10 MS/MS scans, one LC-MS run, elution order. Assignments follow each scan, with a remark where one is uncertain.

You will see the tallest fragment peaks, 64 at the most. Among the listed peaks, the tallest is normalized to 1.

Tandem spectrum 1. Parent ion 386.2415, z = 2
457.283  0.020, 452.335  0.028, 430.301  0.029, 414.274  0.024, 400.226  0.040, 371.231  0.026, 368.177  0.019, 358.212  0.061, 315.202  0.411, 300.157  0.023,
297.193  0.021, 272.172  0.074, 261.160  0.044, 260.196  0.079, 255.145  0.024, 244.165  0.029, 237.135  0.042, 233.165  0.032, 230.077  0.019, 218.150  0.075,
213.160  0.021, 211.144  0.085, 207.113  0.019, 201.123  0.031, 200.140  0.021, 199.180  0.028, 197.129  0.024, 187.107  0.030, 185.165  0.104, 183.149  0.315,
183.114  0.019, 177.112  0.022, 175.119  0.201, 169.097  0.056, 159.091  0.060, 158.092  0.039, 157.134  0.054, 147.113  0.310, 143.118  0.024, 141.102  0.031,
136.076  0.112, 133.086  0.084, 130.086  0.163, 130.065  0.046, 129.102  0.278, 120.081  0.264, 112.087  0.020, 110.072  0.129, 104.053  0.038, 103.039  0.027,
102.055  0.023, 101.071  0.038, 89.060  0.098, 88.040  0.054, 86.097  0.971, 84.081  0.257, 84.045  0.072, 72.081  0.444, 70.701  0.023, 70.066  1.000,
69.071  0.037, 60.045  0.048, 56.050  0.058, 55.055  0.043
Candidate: PIFVPAK
Certainty: highly likely, 95%
Calculated mass: 770.4691 Da
Peaks accounted for:
70.066 → imm P
72.081 → imm V
84.081 → imm K-NH3
86.097 → imm L/I
120.081 → imm F
129.102 → y1-H2O
130.086 → y1-NH3
141.102 → internal PA-CO
147.113 → y1
169.097 → internal PA
183.149 → a2
197.129 → internal VP
200.140 → y2-H2O
201.123 → y2-NH3
211.144 → b2
218.150 → y2
233.165 → internal IF-CO
261.160 → internal IF
297.193 → y3-H2O
315.202 → y3
358.212 → b3
414.274 → y4
457.283 → b4

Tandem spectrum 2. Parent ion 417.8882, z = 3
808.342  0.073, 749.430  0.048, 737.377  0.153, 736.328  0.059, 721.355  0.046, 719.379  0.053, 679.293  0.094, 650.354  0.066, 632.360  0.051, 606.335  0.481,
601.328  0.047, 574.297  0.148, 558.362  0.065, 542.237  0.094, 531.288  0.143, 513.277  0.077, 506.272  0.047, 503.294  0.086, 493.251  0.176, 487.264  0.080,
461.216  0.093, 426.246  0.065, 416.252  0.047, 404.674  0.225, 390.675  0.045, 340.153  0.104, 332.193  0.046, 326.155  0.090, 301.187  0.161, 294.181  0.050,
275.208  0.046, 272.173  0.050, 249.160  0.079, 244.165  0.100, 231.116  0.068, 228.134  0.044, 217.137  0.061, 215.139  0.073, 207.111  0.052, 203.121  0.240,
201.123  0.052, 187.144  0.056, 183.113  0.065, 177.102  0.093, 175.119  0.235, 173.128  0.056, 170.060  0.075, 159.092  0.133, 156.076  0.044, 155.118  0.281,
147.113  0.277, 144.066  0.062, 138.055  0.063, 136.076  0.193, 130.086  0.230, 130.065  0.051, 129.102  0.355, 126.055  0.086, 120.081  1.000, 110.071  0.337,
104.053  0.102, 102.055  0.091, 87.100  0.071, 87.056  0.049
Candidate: C[+39.9949]RLEHELAIK
Certainty: about even, 55%
Could also be: other (about even, 45%)
Peaks accounted for:
102.055 → imm E
110.071 → imm H
129.102 → y1-H2O
130.086 → y1-NH3
147.113 → y1
340.153 → b5 2+
404.674 → b6 2+
461.216 → b7 2+
542.237 → b4
679.293 → b5
808.342 → b6

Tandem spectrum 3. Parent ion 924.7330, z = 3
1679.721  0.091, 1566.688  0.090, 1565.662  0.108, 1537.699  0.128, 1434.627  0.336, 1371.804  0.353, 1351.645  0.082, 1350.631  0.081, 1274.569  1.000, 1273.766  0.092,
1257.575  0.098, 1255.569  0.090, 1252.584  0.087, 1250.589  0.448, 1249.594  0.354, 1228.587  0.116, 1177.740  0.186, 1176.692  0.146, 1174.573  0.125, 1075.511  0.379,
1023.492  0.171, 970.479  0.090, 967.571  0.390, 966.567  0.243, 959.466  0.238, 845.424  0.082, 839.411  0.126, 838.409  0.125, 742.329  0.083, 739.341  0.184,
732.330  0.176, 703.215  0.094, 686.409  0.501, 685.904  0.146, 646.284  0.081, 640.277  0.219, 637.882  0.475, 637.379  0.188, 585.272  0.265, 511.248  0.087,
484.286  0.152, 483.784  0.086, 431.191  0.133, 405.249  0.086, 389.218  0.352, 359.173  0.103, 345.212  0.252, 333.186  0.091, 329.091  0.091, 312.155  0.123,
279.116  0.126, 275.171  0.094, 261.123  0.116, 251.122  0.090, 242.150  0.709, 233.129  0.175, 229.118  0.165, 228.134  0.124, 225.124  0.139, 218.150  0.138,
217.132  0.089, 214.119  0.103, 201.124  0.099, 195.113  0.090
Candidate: LQFMVQGC[+57.0215]ENMC[+57.0215]PSMNLFS[+27.9949]HGTR
Certainty: highly likely, 85%
Could also be: other (less likely, 15%)
Calculated mass: 2771.1747 Da
Peaks accounted for:
225.124 → b2-NH3
242.150 → b2
333.186 → y3
359.173 → internal MVQ
389.218 → b3
585.272 → y5
845.424 → y7
959.466 → y8
1257.575 → y11-NH3
1434.627 → y12
1565.662 → y13

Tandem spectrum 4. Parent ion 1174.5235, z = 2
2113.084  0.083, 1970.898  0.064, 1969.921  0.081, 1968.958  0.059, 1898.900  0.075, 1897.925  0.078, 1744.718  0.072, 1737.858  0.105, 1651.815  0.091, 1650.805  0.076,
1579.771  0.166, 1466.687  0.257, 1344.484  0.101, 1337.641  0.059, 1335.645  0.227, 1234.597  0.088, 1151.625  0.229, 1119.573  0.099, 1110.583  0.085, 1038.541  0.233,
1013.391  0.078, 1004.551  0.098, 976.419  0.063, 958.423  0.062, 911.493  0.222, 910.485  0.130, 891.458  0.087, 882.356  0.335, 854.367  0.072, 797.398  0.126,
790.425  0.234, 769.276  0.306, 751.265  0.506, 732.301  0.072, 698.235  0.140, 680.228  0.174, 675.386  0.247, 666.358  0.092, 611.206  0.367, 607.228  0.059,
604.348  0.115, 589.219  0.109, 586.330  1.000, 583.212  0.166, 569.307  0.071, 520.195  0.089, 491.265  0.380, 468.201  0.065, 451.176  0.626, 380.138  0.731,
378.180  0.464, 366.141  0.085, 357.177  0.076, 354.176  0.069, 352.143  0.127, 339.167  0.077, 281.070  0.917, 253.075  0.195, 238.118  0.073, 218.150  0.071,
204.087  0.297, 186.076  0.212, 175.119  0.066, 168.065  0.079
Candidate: C[+39.9949]HVAC[+57.0215]SALMTDDLTDAIIC[+57.0215]AK
Certainty: more likely than not, 75%
Could also be: other (less likely, 25%)
Peaks accounted for:
218.150 → y2
253.075 → a2
281.070 → b2
352.143 → a3
378.180 → y3
380.138 → b3
451.176 → b4
468.201 → internal HVAC[+57.0215]
491.265 → y4
583.212 → a5
604.348 → y5
611.206 → b5
675.386 → y6
680.228 → b6-H2O
698.235 → b6
751.265 → b7-H2O
769.276 → b7
854.367 → a8
882.356 → b8
891.458 → y8
1004.551 → y9
1013.391 → b9
1119.573 → y10
1234.597 → y11
1335.645 → y12
1466.687 → y13
1579.771 → y14
1650.805 → y15
1651.815 → y15 M+1

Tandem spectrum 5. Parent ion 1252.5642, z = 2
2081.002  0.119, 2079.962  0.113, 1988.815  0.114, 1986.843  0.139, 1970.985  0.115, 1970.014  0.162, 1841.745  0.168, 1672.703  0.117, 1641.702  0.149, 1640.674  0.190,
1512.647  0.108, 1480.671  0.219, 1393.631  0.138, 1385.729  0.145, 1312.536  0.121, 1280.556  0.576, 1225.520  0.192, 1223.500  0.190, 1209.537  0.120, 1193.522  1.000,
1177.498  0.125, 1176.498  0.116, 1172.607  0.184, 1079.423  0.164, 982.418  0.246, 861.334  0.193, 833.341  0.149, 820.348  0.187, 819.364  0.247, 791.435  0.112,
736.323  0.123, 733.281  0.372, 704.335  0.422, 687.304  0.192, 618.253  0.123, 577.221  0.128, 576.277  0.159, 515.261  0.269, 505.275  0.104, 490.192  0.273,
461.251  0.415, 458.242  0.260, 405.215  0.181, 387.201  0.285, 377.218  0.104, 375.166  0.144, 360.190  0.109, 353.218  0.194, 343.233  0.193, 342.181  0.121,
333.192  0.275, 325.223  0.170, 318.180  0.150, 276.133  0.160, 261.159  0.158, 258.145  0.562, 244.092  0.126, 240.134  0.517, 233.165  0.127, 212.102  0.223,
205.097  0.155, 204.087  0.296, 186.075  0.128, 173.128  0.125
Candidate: IGSIFGAW[+31.9898]C[+57.0215]SLSPNYDQDGAWK
Certainty: highly likely, 85%
Could also be: other (less likely, 15%)
Calculated mass: 2503.1114 Da
Peaks accounted for:
205.097 → internal FG
212.102 → internal PN
233.165 → internal IF-CO
240.134 → b3-H2O
244.092 → internal DQ
258.145 → b3
261.159 → internal IF
276.133 → internal FGA
318.180 → internal IFG
333.192 → y2
353.218 → b4-H2O
375.166 → internal PNY
387.201 → y3-NH3
405.215 → internal GSIF
461.251 → y4
490.192 → internal PNYD
576.277 → y5
618.253 → internal PNYDQ
687.304 → y6-NH3
704.335 → y6
733.281 → internal PNYDQD
819.364 → y7
982.418 → y8
1176.498 → y10-NH3
1177.498 → y10-NH3 M+1
1193.522 → y10
1280.556 → y11
1393.631 → y12
1480.671 → y13
1841.745 → y15-NH3
1986.843 → y17

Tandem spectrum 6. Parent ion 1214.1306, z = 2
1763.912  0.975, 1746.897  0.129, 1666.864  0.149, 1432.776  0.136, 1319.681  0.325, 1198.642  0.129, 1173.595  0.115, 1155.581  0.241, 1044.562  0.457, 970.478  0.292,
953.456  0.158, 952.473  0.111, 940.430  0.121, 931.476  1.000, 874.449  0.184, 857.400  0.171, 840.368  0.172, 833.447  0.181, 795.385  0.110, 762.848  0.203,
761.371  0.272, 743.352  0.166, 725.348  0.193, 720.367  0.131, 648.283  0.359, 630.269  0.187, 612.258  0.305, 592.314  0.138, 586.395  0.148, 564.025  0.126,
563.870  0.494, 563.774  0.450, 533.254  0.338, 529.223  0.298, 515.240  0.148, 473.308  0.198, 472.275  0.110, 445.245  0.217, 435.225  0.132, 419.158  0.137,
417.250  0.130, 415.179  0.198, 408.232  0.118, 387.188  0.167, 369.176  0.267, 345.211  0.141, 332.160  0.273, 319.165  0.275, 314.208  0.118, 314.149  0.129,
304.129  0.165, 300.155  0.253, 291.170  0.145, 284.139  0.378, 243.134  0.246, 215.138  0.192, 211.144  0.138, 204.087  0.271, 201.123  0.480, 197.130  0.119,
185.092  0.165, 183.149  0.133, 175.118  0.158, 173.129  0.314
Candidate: SIIEGYPSFLFQIGLLDEQEK as its M+1 isotope
Certainty: almost certain, 99%
Calculated mass: 2425.2417 Da
Peaks accounted for:
173.129 → a2
185.092 → internal PS
201.123 → b2
215.138 → internal IE-CO
243.134 → internal IE
300.155 → internal IEG
314.149 → internal PSF-H2O
314.208 → b3
332.160 → internal PSF
387.188 → y3-NH3
445.245 → internal PSFL
515.240 → y4-H2O
533.254 → y4
592.314 → internal PSFLF
630.269 → y5-H2O
648.283 → y5
720.367 → internal PSFLFQ
743.352 → y6-H2O
761.371 → y6
874.449 → y7
931.476 → y8
1044.562 → y9
1155.581 → y10-NH3
1319.681 → y11
1432.776 → y12
1666.864 → y14
1746.897 → y15-NH3
1763.912 → y15

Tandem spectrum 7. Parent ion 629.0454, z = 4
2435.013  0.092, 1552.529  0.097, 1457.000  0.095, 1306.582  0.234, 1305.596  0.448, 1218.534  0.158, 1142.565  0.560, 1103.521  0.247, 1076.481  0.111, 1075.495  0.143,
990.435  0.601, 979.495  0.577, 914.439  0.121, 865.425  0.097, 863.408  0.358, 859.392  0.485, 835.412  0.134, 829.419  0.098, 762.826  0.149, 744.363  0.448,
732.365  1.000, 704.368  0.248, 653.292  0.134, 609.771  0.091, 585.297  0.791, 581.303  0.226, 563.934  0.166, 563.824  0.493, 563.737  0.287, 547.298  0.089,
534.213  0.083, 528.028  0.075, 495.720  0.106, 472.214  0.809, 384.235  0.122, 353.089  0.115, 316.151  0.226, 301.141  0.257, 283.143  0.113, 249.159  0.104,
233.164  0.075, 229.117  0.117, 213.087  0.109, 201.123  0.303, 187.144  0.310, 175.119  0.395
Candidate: AREDIFMETLSDIMDYYKDR as its M+2 isotope
Certainty: almost certain, 99%
Calculated mass: 2510.1458 Da
Peaks accounted for:
175.119 → y1
201.123 → internal LS
229.117 → internal DI
316.151 → internal LSD
472.214 → b4
495.720 → y7 2+
581.303 → y4
585.297 → b5
609.771 → y9 2+
653.292 → y10 2+
704.368 → a6
732.365 → b6
744.363 → y5
835.412 → a7
859.392 → y6
863.408 → b7
990.435 → y7
1075.495 → b9-H2O
1076.481 → b9-NH3
1103.521 → y8
1218.534 → y9

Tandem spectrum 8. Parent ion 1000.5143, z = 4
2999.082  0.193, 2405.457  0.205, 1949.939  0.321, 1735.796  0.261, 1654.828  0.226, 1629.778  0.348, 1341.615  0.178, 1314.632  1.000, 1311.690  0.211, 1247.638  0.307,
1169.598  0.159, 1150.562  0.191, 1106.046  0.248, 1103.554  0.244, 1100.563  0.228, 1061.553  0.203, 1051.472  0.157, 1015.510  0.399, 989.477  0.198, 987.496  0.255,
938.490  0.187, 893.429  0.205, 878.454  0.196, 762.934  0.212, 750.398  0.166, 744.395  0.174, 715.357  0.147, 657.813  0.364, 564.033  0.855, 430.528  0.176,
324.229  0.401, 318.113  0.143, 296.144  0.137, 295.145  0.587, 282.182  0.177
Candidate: FFAPLLPVGFEDKDVLFIYGVSDLPSDHQMMLTVR as its M+2 isotope
Certainty: about even, 60%
Could also be: other (about even, 40%)
Peaks accounted for:
282.182 → internal APL
295.145 → b2
324.229 → internal PLL
657.813 → y11 2+
750.398 → y6
878.454 → y7
893.429 → y16 2+
1015.510 → y8
1103.554 → y29 3+
1314.632 → y11
1629.778 → y14
1654.828 → y29 2+

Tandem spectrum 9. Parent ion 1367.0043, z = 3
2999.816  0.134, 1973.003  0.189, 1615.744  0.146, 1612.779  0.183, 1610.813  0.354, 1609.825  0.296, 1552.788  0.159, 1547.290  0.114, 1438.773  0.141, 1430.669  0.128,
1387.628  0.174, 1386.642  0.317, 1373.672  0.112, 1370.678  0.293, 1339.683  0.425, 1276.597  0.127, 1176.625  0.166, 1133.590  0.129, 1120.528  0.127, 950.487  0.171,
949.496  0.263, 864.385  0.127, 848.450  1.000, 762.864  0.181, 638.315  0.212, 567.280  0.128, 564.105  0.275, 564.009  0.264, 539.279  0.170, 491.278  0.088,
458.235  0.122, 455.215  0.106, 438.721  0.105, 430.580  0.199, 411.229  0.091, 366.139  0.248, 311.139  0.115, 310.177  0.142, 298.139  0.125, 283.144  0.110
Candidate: YFTPAEVAQHNQPEDLWVSYLGNVYNLTPLAQEYK as its M+1 isotope
Certainty: highly likely, 90%
Calculated mass: 4096.9847 Da
Peaks accounted for:
283.144 → a2
298.139 → internal PAE
310.177 → y2
311.139 → b2
455.215 → internal PEDL
539.279 → internal PLAQE
567.280 → y4
638.315 → y5
848.450 → y7
864.385 → b15 2+
949.496 → y8
1176.625 → y10
1339.683 → y11
1386.642 → b12
1438.773 → y12
1552.788 → y13
1609.825 → y14
1973.003 → y17

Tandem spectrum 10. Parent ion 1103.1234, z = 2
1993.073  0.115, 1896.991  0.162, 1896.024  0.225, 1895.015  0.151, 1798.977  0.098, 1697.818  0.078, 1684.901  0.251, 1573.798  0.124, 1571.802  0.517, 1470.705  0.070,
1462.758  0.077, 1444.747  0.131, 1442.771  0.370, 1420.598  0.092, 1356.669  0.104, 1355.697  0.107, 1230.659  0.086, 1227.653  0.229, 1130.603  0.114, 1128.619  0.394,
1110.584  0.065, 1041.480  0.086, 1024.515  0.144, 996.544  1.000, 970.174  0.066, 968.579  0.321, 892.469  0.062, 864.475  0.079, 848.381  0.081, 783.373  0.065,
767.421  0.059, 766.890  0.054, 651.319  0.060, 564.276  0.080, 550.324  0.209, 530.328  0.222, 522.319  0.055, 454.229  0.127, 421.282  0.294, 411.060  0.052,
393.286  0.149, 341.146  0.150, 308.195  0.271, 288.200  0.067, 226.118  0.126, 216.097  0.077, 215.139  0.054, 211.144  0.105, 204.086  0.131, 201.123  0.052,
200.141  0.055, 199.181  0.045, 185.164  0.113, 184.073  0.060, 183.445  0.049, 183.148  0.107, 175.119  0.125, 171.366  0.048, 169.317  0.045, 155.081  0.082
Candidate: VIPPLIESQVC[+57.0215]PLIDEILR as its M+1 isotope
Certainty: almost certain, 99%
Calculated mass: 2203.2286 Da
Peaks accounted for:
175.119 → y1
183.148 → internal IP-CO
185.164 → a2
211.144 → internal IP
216.097 → internal SQ
288.200 → y2
308.195 → internal IPP
421.282 → internal IPPL
530.328 → y4
550.324 → internal PPLIE
968.579 → y8
996.544 → y17 2+
1110.584 → y9-H2O
1128.619 → y9
1227.653 → y10
1442.771 → y12
1571.802 → y13
1684.901 → y14
1895.015 → y16
1896.024 → y16 M+1

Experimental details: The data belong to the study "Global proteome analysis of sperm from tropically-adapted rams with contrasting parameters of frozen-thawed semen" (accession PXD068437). Sample origin: Ovis aries. Proteolysis: trypsin. The measurements were made on Q Exactive Plus.